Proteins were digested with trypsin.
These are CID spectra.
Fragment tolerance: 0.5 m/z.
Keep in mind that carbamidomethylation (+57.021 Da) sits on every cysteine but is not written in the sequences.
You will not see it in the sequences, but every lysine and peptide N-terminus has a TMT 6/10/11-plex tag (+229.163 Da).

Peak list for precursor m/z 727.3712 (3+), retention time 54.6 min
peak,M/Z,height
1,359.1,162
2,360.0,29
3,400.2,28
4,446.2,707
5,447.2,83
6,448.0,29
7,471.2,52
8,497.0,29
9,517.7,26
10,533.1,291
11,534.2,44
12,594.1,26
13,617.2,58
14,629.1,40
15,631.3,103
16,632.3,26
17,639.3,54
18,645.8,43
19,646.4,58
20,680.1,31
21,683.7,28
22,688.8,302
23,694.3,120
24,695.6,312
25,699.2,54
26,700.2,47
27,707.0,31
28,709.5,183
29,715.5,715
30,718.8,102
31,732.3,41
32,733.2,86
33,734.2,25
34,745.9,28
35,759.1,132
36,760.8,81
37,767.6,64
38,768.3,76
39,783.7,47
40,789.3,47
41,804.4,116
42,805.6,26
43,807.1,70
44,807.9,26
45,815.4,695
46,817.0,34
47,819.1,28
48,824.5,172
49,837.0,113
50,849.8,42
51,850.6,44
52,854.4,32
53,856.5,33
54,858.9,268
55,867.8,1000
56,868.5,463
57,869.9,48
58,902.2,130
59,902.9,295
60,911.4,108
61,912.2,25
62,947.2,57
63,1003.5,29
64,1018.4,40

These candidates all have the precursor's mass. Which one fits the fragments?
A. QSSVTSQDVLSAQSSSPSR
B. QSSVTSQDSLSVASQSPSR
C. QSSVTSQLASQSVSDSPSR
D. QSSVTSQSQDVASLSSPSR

The answer is D. In terms of matched b and y ions, the counts are 11 for A, 10 for B, 10 for C and 15 for D.

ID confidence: 0.99
Fragment assignments: {"359.1": "y3", "446.2": "y4", "533.1": "y5", "733.2": "y7", "804.4": "y8", "1018.4": "y10", "617.2": "y12(2+)", "868.5": "y17(2+)", "631.3": "b4", "732.3": "b5", "639.3": "b10(2+)", "688.8": "b11(2+)", "824.5": "b14(2+)", "867.8": "b15(2+)", "911.4": "b16(2+)", "1003.5": "b18(2+)", "715.5": "b12-H2O(2+)", "759.1": "b13-H2O(2+)", "815.4": "b14-H2O(2+)", "858.9": "b15-H2O(2+)", "360.0": "y3 M+1", "447.2": "y4 M+1", "534.2": "y5 M+1", "632.3": "b4 M+1", "734.2": "y7 M+1"}